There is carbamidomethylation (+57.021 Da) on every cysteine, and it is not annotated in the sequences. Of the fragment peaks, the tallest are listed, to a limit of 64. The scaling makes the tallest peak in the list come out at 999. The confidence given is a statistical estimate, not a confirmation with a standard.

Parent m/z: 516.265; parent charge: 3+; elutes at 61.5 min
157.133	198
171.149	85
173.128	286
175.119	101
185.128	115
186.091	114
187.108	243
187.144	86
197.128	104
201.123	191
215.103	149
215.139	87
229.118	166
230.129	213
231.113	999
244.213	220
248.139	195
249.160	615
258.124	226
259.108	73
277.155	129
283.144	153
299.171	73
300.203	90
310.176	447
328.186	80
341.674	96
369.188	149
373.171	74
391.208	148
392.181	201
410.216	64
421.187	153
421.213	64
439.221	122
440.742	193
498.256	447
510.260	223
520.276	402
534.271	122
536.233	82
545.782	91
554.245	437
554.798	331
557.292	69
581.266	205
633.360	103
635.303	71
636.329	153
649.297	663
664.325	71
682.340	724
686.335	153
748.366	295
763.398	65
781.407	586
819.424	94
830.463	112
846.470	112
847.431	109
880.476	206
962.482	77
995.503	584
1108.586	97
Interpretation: QFYIDVVKDEYK (confidence 99%)
Chemical formula: C73H107N15O22
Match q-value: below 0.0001
From protein: RNA helicase (EHI_093900, C4LYI1)
Location: 233-244
Species: Entamoeba histolytica
Neutral mass: 1545.773 Da
Peak labels: y5 = 682.340; b5-H2O = 649.297; internal YI-CO = 249.160; y6 = 781.407; y8 = 995.503; y8^2 = 498.256; y2 = 310.176; y4 = 554.245; b6-H2O = 748.366; internal DV-CO = 187.108; b2-H2O = 258.124; precursor-H2O^3 = 510.260; y7 = 880.476; internal YID = 392.181; a2 = 248.139; y7^2 = 440.742; internal ID-CO = 201.123; internal ID = 229.118; b3-H2O = 421.187; y10^2 = 636.329; internal DV = 215.103; y6^2 = 391.208; internal YI = 277.155; y3 = 439.221; b4-H2O = 534.271; b7-H2O = 847.431; y5^2 = 341.674; b9-H2O^2 = 545.782; y4-H2O = 536.233; internal IDV = 328.186; internal KDE = 373.171; b2-NH3 = 259.108; y5-H2O = 664.325; y6-H2O = 763.398
Another precursor seems to contribute: LANVIPFEK/2 at m/z 515.80, with b2 = 185.128; b3 = 299.171; y4 = 520.276; y5 = 633.360; y7 = 846.470

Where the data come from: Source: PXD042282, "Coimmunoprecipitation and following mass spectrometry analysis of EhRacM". The sample derives from Entamoeba histolytica HM-1:IMSS. The study asks which proteins bind the Rho small GTPase EhRacM, a negative regulator of macropinocytosis in Entamoeba histolytica. HA-tagged EhRacM and an empty HA vector (mock) were expressed in trophozoites, crosslinked, and immunoprecipitated with anti-HA. Three independent co-IP pairs were analysed by shotgun proteomics. Recorded for this sample: strain: HM-1:IMSS; material: trophozoites; genotype: empty vector (pEhEx-HA mock); treatment: DSP crosslinking; medium: BIS medium; extract: anti-HA co-immunoprecipitation eluate. enzyme=trypsin. The instrument in this experiment was Orbitrap Fusion Lumos.